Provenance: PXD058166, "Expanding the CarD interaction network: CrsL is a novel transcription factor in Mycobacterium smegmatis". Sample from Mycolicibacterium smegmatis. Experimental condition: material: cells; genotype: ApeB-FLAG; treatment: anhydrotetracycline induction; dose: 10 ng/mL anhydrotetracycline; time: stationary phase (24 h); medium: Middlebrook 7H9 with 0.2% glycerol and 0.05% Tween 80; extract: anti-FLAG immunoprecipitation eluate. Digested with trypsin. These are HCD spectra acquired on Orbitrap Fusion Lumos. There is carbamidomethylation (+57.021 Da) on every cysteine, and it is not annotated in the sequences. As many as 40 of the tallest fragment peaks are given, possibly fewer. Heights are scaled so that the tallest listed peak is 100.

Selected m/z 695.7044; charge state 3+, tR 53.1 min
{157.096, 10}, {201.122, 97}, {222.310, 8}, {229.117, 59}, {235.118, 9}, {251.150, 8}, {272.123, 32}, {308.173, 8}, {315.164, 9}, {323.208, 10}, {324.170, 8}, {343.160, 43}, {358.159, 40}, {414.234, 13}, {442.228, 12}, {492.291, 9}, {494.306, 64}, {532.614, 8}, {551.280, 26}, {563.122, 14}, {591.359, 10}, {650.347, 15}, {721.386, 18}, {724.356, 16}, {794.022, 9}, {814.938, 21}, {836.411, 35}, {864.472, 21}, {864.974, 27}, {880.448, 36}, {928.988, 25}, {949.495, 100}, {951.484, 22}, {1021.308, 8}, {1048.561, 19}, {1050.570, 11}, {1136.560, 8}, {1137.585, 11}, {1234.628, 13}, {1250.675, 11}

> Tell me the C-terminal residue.
Lysine [K].

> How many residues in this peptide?
Number of residues: 20.

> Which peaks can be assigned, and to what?
| m/z | ion |
|---|---|
| 201.122 | a2 |
| 229.117 | b2 |
| 235.118 | int PH |
| 251.150 | int LH |
| 315.164 | int SVAG |
| 358.159 | b3 |
| 494.306 | y4 |
| 724.356 | y6 |
| 814.938 | y16^2+ |
| 864.472 | y17^2+ |
| 864.974 | y17^2+ isotope |
| 880.448 | y8 |
| 928.988 | y18^2+ |
| 951.484 | y9 |
| 1137.585 | y11 |
| 1250.675 | y12 |

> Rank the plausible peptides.
DLEVAGLHLSVAGVDDPHLK (0.99)
Probable co-eluting peptide: GVDAVIDAVGFEAK [z=2] - b2 157.096, b3 272.123, b4 343.160, b5 442.228, y5 551.280, y6 650.347, y7 721.386, y8 836.411, y9 949.495, y10 1048.561, y12 1234.628